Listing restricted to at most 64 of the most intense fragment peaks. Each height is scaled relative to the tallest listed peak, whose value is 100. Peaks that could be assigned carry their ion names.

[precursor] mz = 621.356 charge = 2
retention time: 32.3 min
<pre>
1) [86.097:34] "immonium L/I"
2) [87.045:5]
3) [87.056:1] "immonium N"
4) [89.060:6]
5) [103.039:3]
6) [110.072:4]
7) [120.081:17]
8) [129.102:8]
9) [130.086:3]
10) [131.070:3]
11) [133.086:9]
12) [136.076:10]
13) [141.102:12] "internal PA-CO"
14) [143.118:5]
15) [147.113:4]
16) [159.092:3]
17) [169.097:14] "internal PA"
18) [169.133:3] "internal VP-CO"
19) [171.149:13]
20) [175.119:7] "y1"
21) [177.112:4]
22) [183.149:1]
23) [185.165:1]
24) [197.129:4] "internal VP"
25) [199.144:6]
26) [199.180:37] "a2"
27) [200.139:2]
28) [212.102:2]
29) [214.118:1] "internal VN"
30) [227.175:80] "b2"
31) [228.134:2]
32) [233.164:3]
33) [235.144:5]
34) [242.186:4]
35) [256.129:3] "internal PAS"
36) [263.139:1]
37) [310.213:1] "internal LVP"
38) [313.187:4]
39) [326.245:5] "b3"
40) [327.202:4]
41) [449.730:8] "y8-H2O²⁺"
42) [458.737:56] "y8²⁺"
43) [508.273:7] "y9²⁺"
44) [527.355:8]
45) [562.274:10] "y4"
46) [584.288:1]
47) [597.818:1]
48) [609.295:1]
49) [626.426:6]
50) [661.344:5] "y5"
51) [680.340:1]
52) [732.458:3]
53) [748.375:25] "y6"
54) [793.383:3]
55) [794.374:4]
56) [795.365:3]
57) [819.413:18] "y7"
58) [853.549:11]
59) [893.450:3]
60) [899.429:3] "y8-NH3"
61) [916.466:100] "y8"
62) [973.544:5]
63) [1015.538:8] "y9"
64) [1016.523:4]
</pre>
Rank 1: LLVPASVNC(cam)LR (confidence 99%)
PTMs: carbamidomethylation on C9; Monoisotopic mass: 1240.6962 Da; Matched intensity: 70%; Backbone bonds with an ion: 7 of 10; Observed mass: 1240.697 Da; Residues whose order the peaks leave open: N8-L10

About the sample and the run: Organism: Homo sapiens. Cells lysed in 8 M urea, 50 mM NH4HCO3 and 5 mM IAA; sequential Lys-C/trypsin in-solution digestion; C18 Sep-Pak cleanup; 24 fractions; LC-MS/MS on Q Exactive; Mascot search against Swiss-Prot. Sample conditions: run type: fraction series; strain: Hep3B; material: cells; health: hepatocellular carcinoma; method: Q Exactive, data-dependent LC-MS/MS; fraction: fraction 16. The fragmentation method was HCD.